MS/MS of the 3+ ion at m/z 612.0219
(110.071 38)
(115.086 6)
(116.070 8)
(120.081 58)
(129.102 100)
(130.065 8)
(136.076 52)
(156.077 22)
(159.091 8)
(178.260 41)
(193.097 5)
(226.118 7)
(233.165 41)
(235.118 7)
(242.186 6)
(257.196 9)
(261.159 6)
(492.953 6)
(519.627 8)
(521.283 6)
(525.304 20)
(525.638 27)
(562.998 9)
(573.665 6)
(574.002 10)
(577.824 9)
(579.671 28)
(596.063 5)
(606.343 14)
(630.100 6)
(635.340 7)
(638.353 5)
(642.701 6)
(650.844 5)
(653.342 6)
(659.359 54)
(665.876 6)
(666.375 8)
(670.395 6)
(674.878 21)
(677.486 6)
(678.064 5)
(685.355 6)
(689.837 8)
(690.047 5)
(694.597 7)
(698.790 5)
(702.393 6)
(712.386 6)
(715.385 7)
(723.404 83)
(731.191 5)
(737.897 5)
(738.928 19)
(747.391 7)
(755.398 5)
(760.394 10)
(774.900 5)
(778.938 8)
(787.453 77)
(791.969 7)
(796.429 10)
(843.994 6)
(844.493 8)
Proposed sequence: FLKKYLYEIARRHP
Posterior probability: 99%
Mods: none
Molecular formula: C88H136N24O19
Monoisotopic mass: 1833.0414 Da
Mass error: +1.4 ppm
Explained intensity: 54%
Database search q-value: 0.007
Source protein: Albumin (ALB, P02768)
Protein positions: 158-171
Fragment ions: 723.404 y11^2 | 787.453 y12^2 | 120.081 imm. F | 659.359 y10^2 | 136.076 imm. Y | 233.165 a2 | 110.071 imm. H | 525.638 y12^3+i | 525.304 y12^3 | 606.343 p-NH3^3 | 577.824 y9^2 | 562.998 y13^3 | 257.196 internal-KK | 116.070 y1 | 778.938 y12-NH3^2 | 844.493 y13^2+i | 235.118 y2-H2O | 843.994 y13^2 | 261.159 b2 | 242.186 internal-LK | 521.283 y8^2 | 650.844 y10-NH3^2

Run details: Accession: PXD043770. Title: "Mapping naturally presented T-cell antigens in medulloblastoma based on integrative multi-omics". Taxon: Homo sapiens. Sample conditions: material: brain tumor tissue; clinical group: medulloblastoma; extract: HLA class II immunoprecipitation (Tü39 and L243). No protease was added before measurement. The instrument in this experiment was Orbitrap Fusion Lumos; ions were fragmented by HCD.